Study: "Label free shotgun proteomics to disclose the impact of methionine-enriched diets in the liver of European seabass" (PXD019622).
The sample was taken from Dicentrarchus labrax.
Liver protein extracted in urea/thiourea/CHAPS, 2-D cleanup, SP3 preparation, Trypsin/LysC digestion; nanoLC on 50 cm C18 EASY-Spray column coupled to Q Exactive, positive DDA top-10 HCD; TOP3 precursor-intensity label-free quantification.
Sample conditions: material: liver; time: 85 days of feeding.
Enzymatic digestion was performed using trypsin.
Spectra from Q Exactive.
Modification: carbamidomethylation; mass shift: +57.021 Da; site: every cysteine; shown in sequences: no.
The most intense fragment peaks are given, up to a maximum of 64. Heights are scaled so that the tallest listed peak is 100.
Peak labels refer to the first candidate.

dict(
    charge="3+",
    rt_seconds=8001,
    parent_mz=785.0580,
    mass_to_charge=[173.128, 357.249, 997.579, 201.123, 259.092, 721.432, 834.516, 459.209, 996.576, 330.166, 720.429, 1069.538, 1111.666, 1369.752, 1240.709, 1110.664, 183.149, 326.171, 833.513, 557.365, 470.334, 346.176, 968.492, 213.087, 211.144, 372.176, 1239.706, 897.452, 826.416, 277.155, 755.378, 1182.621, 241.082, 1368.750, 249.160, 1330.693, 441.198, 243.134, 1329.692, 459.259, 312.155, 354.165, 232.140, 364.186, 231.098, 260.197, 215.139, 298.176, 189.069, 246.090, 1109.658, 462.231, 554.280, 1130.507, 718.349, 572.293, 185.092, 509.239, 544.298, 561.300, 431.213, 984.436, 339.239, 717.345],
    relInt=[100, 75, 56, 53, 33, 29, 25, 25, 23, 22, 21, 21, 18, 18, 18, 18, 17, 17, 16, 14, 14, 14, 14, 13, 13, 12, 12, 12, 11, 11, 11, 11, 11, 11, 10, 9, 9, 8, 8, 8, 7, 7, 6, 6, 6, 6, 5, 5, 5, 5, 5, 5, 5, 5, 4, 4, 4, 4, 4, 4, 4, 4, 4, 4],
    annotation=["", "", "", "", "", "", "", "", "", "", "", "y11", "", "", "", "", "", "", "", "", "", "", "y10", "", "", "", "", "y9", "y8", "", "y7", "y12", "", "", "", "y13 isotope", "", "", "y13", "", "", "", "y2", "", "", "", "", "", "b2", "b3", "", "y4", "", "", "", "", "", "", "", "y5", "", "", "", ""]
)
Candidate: MGGSSGALYSLFLTAAAGHVTEGR
Estimated confidence: highly likely, 90%
Modified residues: none
Theoretical neutral mass: 2352.1532 Da
Intensity explained: 13%
Bond coverage: 12 of 23
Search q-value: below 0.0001
Species: Dicentrarchus labrax
Neutral mass: 2352.152 Da
Order not shown by the fragments: M1-G2, S4-L11, G18-H19, T21-E22, G23-R24